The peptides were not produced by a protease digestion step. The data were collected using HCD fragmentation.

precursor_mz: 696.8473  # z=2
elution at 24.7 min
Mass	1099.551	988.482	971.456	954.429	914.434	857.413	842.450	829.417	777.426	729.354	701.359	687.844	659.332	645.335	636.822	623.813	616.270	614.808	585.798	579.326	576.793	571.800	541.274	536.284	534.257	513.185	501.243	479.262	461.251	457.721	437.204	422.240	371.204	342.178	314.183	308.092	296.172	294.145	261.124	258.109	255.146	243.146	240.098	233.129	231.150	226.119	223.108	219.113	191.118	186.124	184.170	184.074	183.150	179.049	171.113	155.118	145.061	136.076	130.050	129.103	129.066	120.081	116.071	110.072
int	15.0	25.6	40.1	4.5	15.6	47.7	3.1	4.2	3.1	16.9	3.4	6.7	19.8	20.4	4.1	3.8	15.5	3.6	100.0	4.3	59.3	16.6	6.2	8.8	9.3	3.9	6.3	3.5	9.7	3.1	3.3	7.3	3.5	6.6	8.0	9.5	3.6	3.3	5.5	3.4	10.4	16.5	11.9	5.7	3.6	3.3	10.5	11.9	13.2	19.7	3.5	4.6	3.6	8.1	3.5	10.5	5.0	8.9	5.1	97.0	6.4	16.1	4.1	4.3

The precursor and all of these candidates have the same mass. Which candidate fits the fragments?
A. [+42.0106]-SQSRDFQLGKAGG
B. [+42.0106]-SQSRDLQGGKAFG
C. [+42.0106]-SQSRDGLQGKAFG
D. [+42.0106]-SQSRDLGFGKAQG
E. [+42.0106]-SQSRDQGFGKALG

B fits best.

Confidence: secure, 99%
Labelled peaks:
* 120.081 = immonium F
* 130.050 = b(1)
* 186.124 = int(GK)
* 191.118 = int(AF-CO)
* 219.113 = int(AF)
* 223.108 = y(2)
* 240.098 = b(2)-H2O
* 243.146 = int(GGK)
* 258.109 = b(2)
* 294.145 = y(3)
* 314.183 = int(GGKA)
* 371.204 = int(QGGK)
* 422.240 = y(4)
* 457.721 = b(8)^2
* 479.262 = y(5)
* 501.243 = b(4)
* 536.284 = y(6)
* 541.274 = b(10)-H2O^2
* 576.793 = b(11)-H2O^2
* 585.798 = b(11)^2
* 616.270 = b(5)
* 623.813 = y(12)-NH3^2
* 659.332 = b(12)^2
* 687.844 = p-H2O^2
* 701.359 = a(6)
* 729.354 = b(6)
* 777.426 = y(8)
* 829.417 = a(7)
* 857.413 = b(7)
* 914.434 = b(8)
* 954.429 = b(9)-NH3
* 971.456 = b(9)
* 1099.551 = b(10)